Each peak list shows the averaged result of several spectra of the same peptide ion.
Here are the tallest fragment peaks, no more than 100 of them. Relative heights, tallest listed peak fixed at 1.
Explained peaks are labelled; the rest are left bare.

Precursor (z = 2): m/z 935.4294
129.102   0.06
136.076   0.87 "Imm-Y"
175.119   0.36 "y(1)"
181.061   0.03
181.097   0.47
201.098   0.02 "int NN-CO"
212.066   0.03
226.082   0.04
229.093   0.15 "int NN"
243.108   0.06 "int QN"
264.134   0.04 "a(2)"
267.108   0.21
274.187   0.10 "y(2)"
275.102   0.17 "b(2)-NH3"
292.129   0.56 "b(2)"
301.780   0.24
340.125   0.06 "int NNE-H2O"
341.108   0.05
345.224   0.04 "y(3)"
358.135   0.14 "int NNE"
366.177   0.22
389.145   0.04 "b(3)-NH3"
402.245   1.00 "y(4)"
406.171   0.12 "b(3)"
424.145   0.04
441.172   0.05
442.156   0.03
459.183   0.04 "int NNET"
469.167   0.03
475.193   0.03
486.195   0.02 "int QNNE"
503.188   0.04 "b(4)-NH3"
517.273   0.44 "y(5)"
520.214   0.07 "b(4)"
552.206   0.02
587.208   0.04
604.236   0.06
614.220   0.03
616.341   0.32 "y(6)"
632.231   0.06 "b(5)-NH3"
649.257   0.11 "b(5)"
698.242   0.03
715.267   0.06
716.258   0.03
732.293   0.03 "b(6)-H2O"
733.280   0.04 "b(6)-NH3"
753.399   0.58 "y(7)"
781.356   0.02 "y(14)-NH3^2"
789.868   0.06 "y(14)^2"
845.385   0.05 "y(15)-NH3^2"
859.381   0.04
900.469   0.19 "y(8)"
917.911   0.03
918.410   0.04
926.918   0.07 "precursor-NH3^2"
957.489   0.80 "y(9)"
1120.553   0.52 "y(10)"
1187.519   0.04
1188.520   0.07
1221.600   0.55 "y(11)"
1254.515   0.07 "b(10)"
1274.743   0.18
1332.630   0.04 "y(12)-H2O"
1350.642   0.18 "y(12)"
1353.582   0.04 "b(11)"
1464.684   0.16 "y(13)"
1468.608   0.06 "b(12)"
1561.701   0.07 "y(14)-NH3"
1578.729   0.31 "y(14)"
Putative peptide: YQNNETYGFHVDGAVR [almost certain]
Modifications: none
Explained intensity: 80%
Cleavages seen: 14 of 15
From protein: PKHD-type hydroxylase YbiX (ybiX, P75779)
Position in protein: 87-102
Protein's organism: Escherichia coli

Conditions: Taxon: Escherichia coli. Fragmentation was done with HCD.